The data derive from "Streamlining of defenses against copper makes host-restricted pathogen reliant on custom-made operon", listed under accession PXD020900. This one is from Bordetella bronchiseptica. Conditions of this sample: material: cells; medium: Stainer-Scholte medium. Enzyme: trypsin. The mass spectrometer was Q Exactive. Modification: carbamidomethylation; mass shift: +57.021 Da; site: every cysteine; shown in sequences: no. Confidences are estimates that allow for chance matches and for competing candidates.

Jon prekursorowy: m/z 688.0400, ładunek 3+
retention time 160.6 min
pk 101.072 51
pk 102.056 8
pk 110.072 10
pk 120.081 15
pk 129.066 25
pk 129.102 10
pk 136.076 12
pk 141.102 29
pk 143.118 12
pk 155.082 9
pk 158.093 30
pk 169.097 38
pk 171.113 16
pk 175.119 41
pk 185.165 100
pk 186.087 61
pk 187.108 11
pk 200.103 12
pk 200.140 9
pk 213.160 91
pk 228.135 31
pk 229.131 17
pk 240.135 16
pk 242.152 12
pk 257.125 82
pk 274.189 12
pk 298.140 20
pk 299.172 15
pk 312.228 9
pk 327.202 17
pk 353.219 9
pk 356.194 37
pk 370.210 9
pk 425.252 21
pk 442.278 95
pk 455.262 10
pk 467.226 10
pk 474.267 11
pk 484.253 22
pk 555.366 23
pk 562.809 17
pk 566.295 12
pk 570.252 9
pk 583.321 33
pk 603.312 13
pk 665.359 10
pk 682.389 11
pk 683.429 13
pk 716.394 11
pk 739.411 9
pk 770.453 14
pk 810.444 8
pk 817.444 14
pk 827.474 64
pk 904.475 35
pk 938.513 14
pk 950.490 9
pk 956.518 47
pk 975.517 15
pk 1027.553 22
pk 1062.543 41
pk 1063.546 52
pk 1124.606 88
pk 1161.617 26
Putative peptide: NAAVQVVGAQPAEGSQIPGIR, 0.99
Mass error: +0.7 ppm | Explained intensity: 67% | Cleavages seen: 16 of 20 | Protein match: Cysteine synthase (cysM, A0ABR4RA02) | Residues: 200-220 | Species: Bordetella bronchiseptica | Measured neutral mass: 2061.098 Da
Identified fragments: imm Q 101.072, imm E 102.056, internal GA 129.066, internal PA-CO 141.102, internal AV-CO 143.118, internal PG 155.082, a2 158.093, internal PA 169.097, internal AV 171.113, y1 175.119, b2 186.087, internal AQ 200.103, internal VQ-CO 200.140, internal VQ 228.135, a3 229.131, internal QI 242.152, b3 257.125, internal PAE 298.140, internal AVQ 299.172, internal VQV 327.202, b4 356.194, internal AAVQ 370.210, y4-NH3 425.252, y4 442.278, b5-NH3 467.226, b5 484.253, y5 555.366, y11^2 562.809, b6-NH3 566.295, internal PAEGSQ 570.252, b6 583.321, b7-NH3 665.359, b7 682.389, b8 739.411, y7 770.453, b9 810.444, y8 827.474, b10 938.513, y9 956.518, y10 1027.553, y11 1124.606
Probably mixed in: VLVSASTLEAEVR, 2+, precursor 687.39. Ions: b2 213.160, y2 274.189, b3 312.228, y4 474.267, y5 603.312, y6 716.394, y7 817.444, y8 904.475, y9 975.517, y10 1062.543, y11 1161.617